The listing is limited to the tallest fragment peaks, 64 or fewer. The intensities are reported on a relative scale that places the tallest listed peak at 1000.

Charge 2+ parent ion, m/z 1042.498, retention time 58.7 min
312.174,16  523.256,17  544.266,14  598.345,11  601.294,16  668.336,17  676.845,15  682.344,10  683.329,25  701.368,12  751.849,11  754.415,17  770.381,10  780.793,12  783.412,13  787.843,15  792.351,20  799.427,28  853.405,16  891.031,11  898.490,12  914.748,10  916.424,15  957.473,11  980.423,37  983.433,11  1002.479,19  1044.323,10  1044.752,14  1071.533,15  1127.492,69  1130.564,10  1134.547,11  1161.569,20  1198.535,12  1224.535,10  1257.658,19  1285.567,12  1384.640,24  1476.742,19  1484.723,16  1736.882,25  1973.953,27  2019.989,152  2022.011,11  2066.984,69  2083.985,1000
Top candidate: LSNTQGVVSAFSTM(+15.99)M(+15.99)SVHR 0.90
Chemical formula: C86H142N26O30S2 | Calculated mass: 2082.9827 Da | Backbone bonds with an ion: 9 of 18 | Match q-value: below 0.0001 | From protein: ATP synthase peripheral stalk subunit OSCP, mitochondrial (ATP5PO, P48047) | Position in protein: 118-136 | Observed mass: 2082.981 Da | Order taken from the database: L1-Q5, S12-T13, M14-V17, H18-R19
Annotation: y2 = 312.174 | b5 = 544.266 | b6 = 601.294 | b7-18 = 682.344 | b7-17 = 683.329 | y6 = 792.351 | b8 = 799.427 | y8-64 = 916.424 | y8 = 980.423 | y9 = 1127.492 | y10 = 1198.535 | y11 = 1285.567 | y12 = 1384.640 | parent = 2083.985

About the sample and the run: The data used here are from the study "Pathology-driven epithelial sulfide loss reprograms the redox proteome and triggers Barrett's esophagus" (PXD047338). The sample was obtained from Homo sapiens. Recorded for this sample: material: esophageal biopsy. Peptides were generated by digestion with trypsin. Acquisition instrument: timsTOF Pro 2.